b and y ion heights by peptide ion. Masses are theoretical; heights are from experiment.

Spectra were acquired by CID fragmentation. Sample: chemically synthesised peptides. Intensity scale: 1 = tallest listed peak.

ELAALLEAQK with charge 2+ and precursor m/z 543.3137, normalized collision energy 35
243.134(0.07) (b(2)); 275.171(0.02) (y(2)); 314.171(0.05) (b(3)); 346.208(0.12) (y(3));
351.213(0.01) (y(6)++); 385.208(0.07) (b(4)); 386.732(0.03) (y(7)++); 422.250(0.08) (y(8)++);
475.251(0.63) (y(4)); 478.792(0.01) (y(9)++); 498.292(0.17) (b(5)); 588.335(1.00) (y(5));
611.376(0.13) (b(6)); 701.419(0.64) (y(6)); 740.419(0.05) (b(7)); 772.456(0.20) (y(7));
811.456(0.03) (b(8)); 843.493(0.28) (y(8)); 939.515(0.07) (b(9)); 956.578(0.01) (y(9))

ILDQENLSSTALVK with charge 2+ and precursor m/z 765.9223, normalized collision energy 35
227.175(0.03) (b(2)); 246.181(0.05) (y(2)); 342.202(0.06) (b(3)); 353.211(0.01) (y(7)++);
359.265(0.13) (y(3)); 430.302(0.11) (y(4)); 466.774(0.01) (y(9)++); 470.261(0.08) (b(4));
531.295(0.12) (y(10)++); 531.350(0.12) (y(5)); 595.325(0.07) (y(11)++); 599.304(0.17) (b(5));
618.382(0.31) (y(6)); 652.838(0.28) (y(12)++); 705.414(1.00) (y(7)); 709.380(0.16) (y(13)++);
713.346(0.14) (b(6)); 818.498(0.35) (y(8)); 826.430(0.25) (b(7)); 913.463(0.09) (b(8));
932.541(0.62) (y(9)); 1000.495(0.03) (b(9)); 1061.584(0.49) (y(10)); 1101.542(0.03) (b(10));
1172.579(0.12) (b(11)); 1189.642(0.15) (y(11)); 1285.663(0.13) (b(12)); 1304.669(0.55) (y(12));
1384.732(0.26) (b(13)); 1417.753(0.01) (y(13))

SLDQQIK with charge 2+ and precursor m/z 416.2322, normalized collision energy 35
147.113(0.04) (y(1)); 201.123(0.24) (b(2)); 260.197(0.03) (y(2)); 316.150(0.05) (b(3));
316.174(0.05) (y(5)++); 372.716(0.03) (y(6)++); 388.255(0.06) (y(3)); 444.209(0.01) (b(4));
516.314(0.06) (y(4)); 572.267(0.02) (b(5)); 631.341(1.00) (y(5)); 685.352(0.08) (b(6));
744.425(0.01) (y(6))

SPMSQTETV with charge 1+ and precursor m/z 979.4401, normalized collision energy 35
316.133(0.07) (b(3)); 348.177(0.01) (y(3)); 403.165(0.07) (b(4)); 449.224(0.03) (y(4));
531.223(0.43) (b(5)); 577.283(0.14) (y(5)); 632.271(0.41) (b(6)); 664.315(0.16) (y(6));
761.313(1.00) (b(7)); 795.355(0.07) (y(7)); 862.361(0.77) (b(8)); 892.408(0.05) (y(8))

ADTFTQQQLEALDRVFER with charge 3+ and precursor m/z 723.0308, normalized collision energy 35
226.119(0.01) (y(3)++); 288.119(0.03) (b(3)); 304.162(0.01) (y(2)); 353.703(0.03) (y(5)++);
411.217(0.01) (y(6)++); 435.187(0.02) (b(4)); 451.230(0.01) (y(3)); 467.759(0.01) (y(7)++);
503.277(0.03) (y(8)++); 536.235(0.03) (b(5)); 550.298(0.01) (y(4)); 567.799(0.03) (y(9)++);
664.294(0.02) (b(6)); 688.370(0.11) (y(11)++); 706.399(0.02) (y(5)); 752.399(0.22) (y(12)++);
792.352(0.01) (b(7)); 809.397(0.01) (b(14)++); 816.429(0.30) (y(13)++); 821.426(0.01) (y(6));
858.931(0.04) (b(15)++); 866.952(1.00) (y(14)++); 920.411(0.01) (b(8)); 932.465(0.02) (b(16)++);
934.510(0.01) (y(7)); 940.487(0.32) (y(15)++); 991.010(0.13) (y(16)++); 996.987(0.01) (b(17)++);
1005.548(0.01) (y(8)); 1033.495(0.01) (b(9)); 1048.524(0.02) (y(17)++); 1134.590(0.01) (y(9));
1162.537(0.01) (b(10)); 1233.575(0.01) (b(11)); 1346.659(0.01) (b(12)); 1461.686(0.01) (b(13))

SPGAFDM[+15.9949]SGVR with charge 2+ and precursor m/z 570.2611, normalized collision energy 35
175.119(0.04) (y(1)); 185.092(0.07) (b(2)); 242.114(0.22) (b(3)); 274.187(0.02) (y(2));
283.142(0.01) (y(5)++); 313.151(0.26) (b(4)); 331.209(0.07) (y(3)); 340.655(0.01) (y(6)++);
414.189(0.23) (y(7)++); 418.241(0.13) (y(4)); 449.708(0.02) (y(8)++); 460.219(0.16) (b(5));
478.219(0.16) (y(9)++); 526.745(0.64) (y(10)++); 565.276(0.12) (y(5)); 575.246(0.01) (b(6));
680.303(0.50) (y(6)); 722.281(0.02) (b(7)); 809.313(0.03) (b(8)); 827.372(1.00) (y(7));
866.335(0.01) (b(9)); 898.409(0.16) (y(8)); 955.430(0.38) (y(9)); 965.403(0.06) (b(10));
1052.483(0.02) (y(10))

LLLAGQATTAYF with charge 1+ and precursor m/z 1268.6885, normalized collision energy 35
411.297(0.02) (b(4)); 468.318(0.01) (b(5)); 501.234(0.01) (y(4)); 596.377(0.04) (b(6));
602.282(0.03) (y(5)); 667.414(0.15) (b(7)); 673.319(0.01) (y(6)); 768.461(0.14) (b(8));
801.378(0.03) (y(7)); 858.399(0.07) (y(8)); 869.509(0.25) (b(9)); 929.436(0.08) (y(9));
940.546(0.82) (b(10)); 1042.520(0.17) (y(10)); 1103.609(1.00) (b(11)); 1155.604(0.01) (y(11))

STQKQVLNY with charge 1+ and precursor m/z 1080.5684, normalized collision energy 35
317.146(0.01) (b(3)); 409.208(0.02) (y(3)); 445.241(0.09) (b(4)); 508.277(0.01) (y(4));
573.299(0.42) (b(5)); 636.335(0.12) (y(5)); 672.367(0.79) (b(6)); 764.430(0.24) (y(6));
785.452(1.00) (b(7)); 892.489(0.08) (y(7)); 899.495(0.63) (b(8)); 993.536(0.03) (y(8))

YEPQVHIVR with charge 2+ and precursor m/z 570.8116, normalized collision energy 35
175.119(0.01) (y(1)); 274.187(0.01) (y(2)); 293.113(0.05) (b(2)); 312.203(0.01) (y(5)++);
376.232(0.01) (y(6)++); 387.271(0.02) (y(3)); 390.166(0.01) (b(3)); 424.759(1.00) (y(7)++);
434.222(0.01) (b(7)++); 489.280(0.01) (y(8)++); 518.225(0.01) (b(4)); 524.330(0.06) (y(4));
617.293(0.02) (b(5)); 623.399(0.04) (y(5)); 751.457(0.01) (y(6)); 754.352(0.01) (b(6));
848.510(0.23) (y(7)); 867.436(0.02) (b(7)); 966.504(0.01) (b(8)); 977.553(0.01) (y(8))

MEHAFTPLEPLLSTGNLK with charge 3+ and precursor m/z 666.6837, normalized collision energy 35
216.134(0.01) (y(4)++); 260.197(0.02) (y(2)); 261.090(0.01) (b(2)); 266.658(0.01) (y(5)++);
310.174(0.01) (y(6)++); 359.155(0.01) (b(6)++); 366.716(0.01) (y(7)++); 374.240(0.04) (y(3));
407.681(0.02) (b(7)++); 423.258(0.01) (y(8)++); 431.261(0.21) (y(4)); 464.223(0.07) (b(8)++);
469.186(0.01) (b(4)); 471.785(1.00) (y(9)++); 528.745(0.42) (b(9)++); 532.309(0.16) (y(5));
536.306(0.10) (y(10)++); 577.271(0.11) (b(10)++); 592.848(0.01) (y(11)++); 616.255(0.03) (b(5));
619.341(0.61) (y(6)); 633.813(0.39) (b(11)++); 641.374(0.08) (y(12)++); 690.355(0.75) (b(12)++);
717.302(0.08) (b(6)); 732.425(0.29) (y(7)); 733.871(0.22) (b(13)++); 765.432(0.01) (y(14)++);
784.395(0.19) (b(14)++); 800.951(0.01) (y(15)++); 812.906(0.08) (b(15)++); 814.355(0.02) (b(7));
845.509(0.05) (y(8)); 869.927(0.10) (b(16)++); 926.469(0.12) (b(17)++); 927.439(0.14) (b(8));
942.562(0.50) (y(9)); 1056.482(0.60) (b(9)); 1071.604(0.03) (y(10)); 1153.535(0.01) (b(10));
1184.688(0.01) (y(11)); 1266.619(0.01) (b(11)); 1466.735(0.01) (b(13))

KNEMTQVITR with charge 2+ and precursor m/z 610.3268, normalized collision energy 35
175.119(0.01) (y(1)); 243.145(0.05) (b(2)); 276.167(0.08) (y(2)); 359.216(0.01) (y(6)++);
372.188(0.06) (b(3)); 389.251(0.14) (y(3)); 416.205(0.01) (b(7)++); 488.319(0.13) (y(4));
489.258(0.04) (y(8)++); 503.228(0.03) (b(4)); 523.271(0.01) (b(9)++); 546.279(0.03) (y(9)++);
604.276(0.02) (b(5)); 616.378(0.09) (y(5)); 717.425(0.32) (y(6)); 732.334(0.05) (b(6));
831.403(0.05) (b(7)); 848.466(0.38) (y(7)); 944.487(0.08) (b(8)); 977.508(0.36) (y(8));
1045.535(0.07) (b(9)); 1091.551(1.00) (y(9))

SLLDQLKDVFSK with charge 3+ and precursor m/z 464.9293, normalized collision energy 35
147.113(0.01) (y(1)); 191.110(0.01) (y(3)++); 201.123(1.00) (b(2)); 234.145(0.01) (y(2));
240.644(0.01) (y(4)++); 314.207(0.10) (b(3)); 362.205(0.03) (y(6)++); 381.213(0.03) (y(3));
399.740(0.02) (b(7)++); 418.747(0.02) (y(7)++); 429.234(0.02) (b(4)); 457.253(0.01) (b(8)++);
480.282(0.04) (y(4)); 482.777(0.07) (y(8)++); 506.787(0.01) (b(9)++); 557.293(0.01) (b(5));
580.322(0.01) (b(10)++); 595.309(0.07) (y(5)); 596.832(0.18) (y(10)++); 623.838(0.01) (b(11)++);
653.374(0.17) (y(11)++); 670.377(0.02) (b(6)); 723.404(0.01) (y(6)); 798.472(0.01) (b(7));
836.488(0.01) (y(7)); 913.499(0.01) (b(8)); 1012.567(0.01) (b(9))

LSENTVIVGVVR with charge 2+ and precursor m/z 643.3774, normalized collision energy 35
201.123(0.03) (b(2)); 274.187(0.20) (y(2)); 321.719(0.01) (y(6)++); 330.166(0.03) (b(3));
371.253(0.01) (y(7)++); 373.256(0.13) (y(3)); 421.777(0.01) (y(8)++); 430.277(1.00) (y(4));
444.209(0.10) (b(4)); 529.346(0.71) (y(5)); 545.257(0.15) (b(5)); 586.835(0.06) (y(11)++);
642.430(0.04) (y(6)); 644.325(0.01) (b(6)); 741.498(0.63) (y(7)); 757.409(0.13) (b(7));
842.546(0.20) (y(8)); 856.477(0.21) (b(8)); 913.499(0.07) (b(9)); 956.589(0.21) (y(9));
1012.567(0.11) (b(10)); 1085.631(0.10) (y(10)); 1111.636(0.05) (b(11)); 1172.663(0.03) (y(11))

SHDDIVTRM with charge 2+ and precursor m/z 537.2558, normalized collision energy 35
225.098(0.60) (b(2)); 228.080(0.10) (b(4)++); 306.159(0.10) (y(2)); 310.183(0.04) (y(5)++);
334.156(0.02) (b(6)++); 340.125(0.19) (b(3)); 407.207(0.29) (y(3)); 425.210(0.11) (y(7)++);
455.152(0.33) (b(4)); 462.730(0.99) (b(8)++); 493.740(0.50) (y(8)++); 506.276(0.49) (y(4));
568.236(0.17) (b(5)); 619.360(0.25) (y(5)); 667.305(0.22) (b(6)); 734.387(0.38) (y(6));
768.352(0.07) (b(7)); 849.413(1.00) (y(7)); 924.453(0.24) (b(8))